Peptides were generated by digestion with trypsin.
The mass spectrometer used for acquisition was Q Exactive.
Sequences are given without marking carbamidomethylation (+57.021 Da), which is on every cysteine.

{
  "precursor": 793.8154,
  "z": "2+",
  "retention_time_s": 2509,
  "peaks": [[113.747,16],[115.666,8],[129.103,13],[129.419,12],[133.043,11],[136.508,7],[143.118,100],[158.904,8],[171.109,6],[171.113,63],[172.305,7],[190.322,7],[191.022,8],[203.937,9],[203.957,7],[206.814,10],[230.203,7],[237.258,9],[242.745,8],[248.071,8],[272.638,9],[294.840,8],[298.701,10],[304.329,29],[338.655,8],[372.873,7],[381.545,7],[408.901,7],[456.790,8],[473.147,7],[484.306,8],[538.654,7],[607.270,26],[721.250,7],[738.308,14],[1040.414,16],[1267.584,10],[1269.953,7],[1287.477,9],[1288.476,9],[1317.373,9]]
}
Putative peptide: GLESCGNMMSSNGDK
Probability: 0.90
Modifications: only the fixed ones | Elemental formula: C59H99N19O26S3 | Intensity explained: 49% | Bonds covered: 5 of 14 | Neutral mass: 1585.616 Da | Termini: one end was not made by the enzyme | Order taken from the database: G1-L2, S4-C5, G6-M8, S10-K15
Fragment annotation: 607.270 y6, 738.308 y7 +M, 1040.414 y10 +GNM, 1287.477 y12 +SC, 171.113 b2 +GL, 129.103 y1-H2O, 143.118 a2, 248.071 int(SC), 133.043 imm(C(cam)), 1288.476 y12 isotope